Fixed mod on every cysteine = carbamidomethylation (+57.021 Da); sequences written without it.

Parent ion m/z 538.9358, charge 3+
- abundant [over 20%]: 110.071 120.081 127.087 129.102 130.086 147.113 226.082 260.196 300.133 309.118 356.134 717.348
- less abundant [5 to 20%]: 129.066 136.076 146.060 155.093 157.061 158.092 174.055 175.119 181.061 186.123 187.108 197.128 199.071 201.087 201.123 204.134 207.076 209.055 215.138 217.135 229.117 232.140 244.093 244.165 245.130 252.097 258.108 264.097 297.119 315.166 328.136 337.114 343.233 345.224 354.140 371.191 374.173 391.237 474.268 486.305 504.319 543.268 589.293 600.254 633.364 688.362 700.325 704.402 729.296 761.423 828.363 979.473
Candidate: HW[+31.9898]PFEVVSDGGKPK
P(correct): 0.90
Modified residues: dioxidation on W2
Formula: C74H107N19O22
Calculated mass: 1613.7838 Da
Mass error: +1.1 ppm
Matched intensity: 37%
Annotated peaks:
mz,ion
110.07,immonium H
120.08,immonium F
129.10,y(1)-H2O
130.09,y(1)-NH3
147.11,y(1)
244.17,y(2)
328.14,a(2)
356.13,b(2)
374.17,int. PFE
486.31,y(5)
600.25,b(4)
688.36,y(7)
729.30,b(5)
828.36,b(6)

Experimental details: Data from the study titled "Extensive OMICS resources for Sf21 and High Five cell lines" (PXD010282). Species listed for the study: Spodoptera frugiperda and Trichoplusia ni. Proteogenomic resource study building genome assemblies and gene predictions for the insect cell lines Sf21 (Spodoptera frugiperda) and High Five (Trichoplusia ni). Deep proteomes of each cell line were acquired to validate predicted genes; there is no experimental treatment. The sample: strain: Sf21; material: cells; extract: tryptic peptides, high pH reversed-phase prefractionated; method: MaxQuant Andromeda peak list, HCD FTMS. For digestion, trypsin was used. Multiply charged fragments may be listed at their singly charged m/z, since the data were charge-deconvoluted.